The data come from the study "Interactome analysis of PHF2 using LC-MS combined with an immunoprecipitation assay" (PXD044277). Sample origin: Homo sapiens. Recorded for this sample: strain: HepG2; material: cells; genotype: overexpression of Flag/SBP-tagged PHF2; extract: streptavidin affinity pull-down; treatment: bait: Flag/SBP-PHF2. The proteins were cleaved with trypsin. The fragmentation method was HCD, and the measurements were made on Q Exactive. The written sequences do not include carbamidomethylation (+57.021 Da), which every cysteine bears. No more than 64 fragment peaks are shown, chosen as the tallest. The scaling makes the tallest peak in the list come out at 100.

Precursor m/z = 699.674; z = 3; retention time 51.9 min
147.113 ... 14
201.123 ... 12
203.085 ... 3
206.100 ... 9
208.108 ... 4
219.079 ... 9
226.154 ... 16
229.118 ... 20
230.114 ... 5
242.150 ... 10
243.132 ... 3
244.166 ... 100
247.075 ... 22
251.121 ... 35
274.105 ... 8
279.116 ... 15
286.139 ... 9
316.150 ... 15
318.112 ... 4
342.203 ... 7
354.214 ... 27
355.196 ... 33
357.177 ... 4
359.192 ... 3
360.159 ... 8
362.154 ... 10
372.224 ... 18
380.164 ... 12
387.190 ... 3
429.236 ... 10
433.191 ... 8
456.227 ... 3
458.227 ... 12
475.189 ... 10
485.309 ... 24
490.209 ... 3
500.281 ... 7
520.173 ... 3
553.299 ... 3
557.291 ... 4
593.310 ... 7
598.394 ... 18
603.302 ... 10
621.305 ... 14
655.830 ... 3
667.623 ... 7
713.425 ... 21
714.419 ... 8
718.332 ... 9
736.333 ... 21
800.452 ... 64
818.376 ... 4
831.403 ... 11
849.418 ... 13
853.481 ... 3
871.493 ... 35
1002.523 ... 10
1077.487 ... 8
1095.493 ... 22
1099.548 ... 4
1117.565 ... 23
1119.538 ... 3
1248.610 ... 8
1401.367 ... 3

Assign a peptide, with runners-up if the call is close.
MFTAGIDLMDMASDILQPK (0.99)

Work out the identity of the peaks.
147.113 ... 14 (y1)
201.123 ... 12 (internal ID-28)
203.085 ... 3 (internal MA)
206.100 ... 9 (n/a)
208.108 ... 4 (n/a)
219.079 ... 9 (internal MD-28)
226.154 ... 16 (y2-18)
229.118 ... 20 (internal ID)
230.114 ... 5 (internal TAG)
242.150 ... 10 (internal LQ)
243.132 ... 3 (n/a)
244.166 ... 100 (y2)
247.075 ... 22 (internal MD)
251.121 ... 35 (a2)
274.105 ... 8 (internal ASD)
279.116 ... 15 (b2)
286.139 ... 9 (internal GID)
316.150 ... 15 (internal SDI)
318.112 ... 4 (internal DMA)
342.203 ... 7 (internal IDL)
354.214 ... 27 (y3-18)
355.196 ... 33 (y3-17)
357.177 ... 4 (internal AGID)
359.192 ... 3 (n/a)
360.159 ... 8 (internal DLM)
362.154 ... 10 (b3-18)
372.224 ... 18 (y3)
380.164 ... 12 (b3)
387.190 ... 3 (internal ASDI)
429.236 ... 10 (internal SDIL)
433.191 ... 8 (b4-18)
456.227 ... 3 (n/a)
458.227 ... 12 (n/a)
475.189 ... 10 (internal DLMD)
485.309 ... 24 (y4)
490.209 ... 3 (b5-18)
500.281 ... 7 (n/a)
520.173 ... 3 (n/a)
553.299 ... 3 (n/a)
557.291 ... 4 (n/a)
593.310 ... 7 (a6)
598.394 ... 18 (y5)
603.302 ... 10 (b6-18)
621.305 ... 14 (b6)
655.830 ... 3 (n/a)
667.623 ... 7 (n/a)
713.425 ... 21 (y6)
714.419 ... 8 (n/a)
718.332 ... 9 (n/a)
736.333 ... 21 (b7)
800.452 ... 64 (y7)
818.376 ... 4 (n/a)
831.403 ... 11 (b8-18)
849.418 ... 13 (b8)
853.481 ... 3 (y8-18)
871.493 ... 35 (y8)
1002.523 ... 10 (y9)
1077.487 ... 8 (n/a)
1095.493 ... 22 (b10)
1099.548 ... 4 (y10-18)
1117.565 ... 23 (y10)
1119.538 ... 3 (n/a)
1248.610 ... 8 (n/a)
1401.367 ... 3 (n/a)

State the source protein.
Delta(3,5)-Delta(2,4)-dienoyl-CoA isomerase, mitochondrial (ECH1, Q13011), residues 113 to 131.

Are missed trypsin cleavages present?
It has none.